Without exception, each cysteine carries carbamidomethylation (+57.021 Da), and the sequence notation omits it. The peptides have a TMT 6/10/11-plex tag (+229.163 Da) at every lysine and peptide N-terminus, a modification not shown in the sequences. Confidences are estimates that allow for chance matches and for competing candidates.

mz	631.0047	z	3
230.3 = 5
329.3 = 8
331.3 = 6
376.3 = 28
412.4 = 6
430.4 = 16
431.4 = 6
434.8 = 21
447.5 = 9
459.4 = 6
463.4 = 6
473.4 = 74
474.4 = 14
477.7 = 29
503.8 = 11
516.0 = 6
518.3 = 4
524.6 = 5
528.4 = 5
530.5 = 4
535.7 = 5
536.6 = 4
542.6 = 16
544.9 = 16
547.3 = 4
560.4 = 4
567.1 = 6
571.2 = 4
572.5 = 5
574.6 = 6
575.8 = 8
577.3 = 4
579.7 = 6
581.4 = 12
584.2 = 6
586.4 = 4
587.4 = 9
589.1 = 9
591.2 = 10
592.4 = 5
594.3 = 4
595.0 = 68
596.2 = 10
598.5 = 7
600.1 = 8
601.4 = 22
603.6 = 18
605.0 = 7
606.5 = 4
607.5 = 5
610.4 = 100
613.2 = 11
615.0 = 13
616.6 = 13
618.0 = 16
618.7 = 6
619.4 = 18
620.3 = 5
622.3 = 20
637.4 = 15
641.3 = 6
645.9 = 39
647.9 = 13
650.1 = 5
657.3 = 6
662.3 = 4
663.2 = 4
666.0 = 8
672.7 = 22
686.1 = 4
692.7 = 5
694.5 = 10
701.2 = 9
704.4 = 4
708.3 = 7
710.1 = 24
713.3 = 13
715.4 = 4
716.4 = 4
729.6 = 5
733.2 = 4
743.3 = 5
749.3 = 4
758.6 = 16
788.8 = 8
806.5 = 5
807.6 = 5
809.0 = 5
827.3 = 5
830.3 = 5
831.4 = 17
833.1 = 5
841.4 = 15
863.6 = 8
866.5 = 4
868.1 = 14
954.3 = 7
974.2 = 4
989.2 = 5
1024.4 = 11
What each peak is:
376.3,y1 +K
473.4,y2 +P
601.4,y3 +Q
459.4,y6^2+ +NMA
430.4,b2 +SL
544.9,b7^2+
610.4,b8^2+ +M
645.9,b9^2+ +A
710.1,b10^2+ +Q
758.6,b11^2+ +P
431.4,b2 isotope
474.4,y2 isotope
Peptide: SLPNWM(ox)NMAQPK
Confidence in the match: 0.75
Runners-up: SLPNWMNM(ox)AQPK, probability 0.15
The doubt is over which residue is modified.
Source protein: Exocyst complex component 4 (EXOC4, Q96A65)

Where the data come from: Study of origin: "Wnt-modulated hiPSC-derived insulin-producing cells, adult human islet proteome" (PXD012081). Organism: Homo sapiens. Sample conditions: run type: fraction series; material: hiPSC-derived pancreatic endocrine cells and adult pancreatic islets (mixed in TMT pool); extract: basic pH reversed-phase peptide fraction. The digestion used trypsin. For these measurements the instrument was Orbitrap Fusion and fragmentation was done by CID. Fragments were measured at unit resolution, so match them within 0.5 m/z.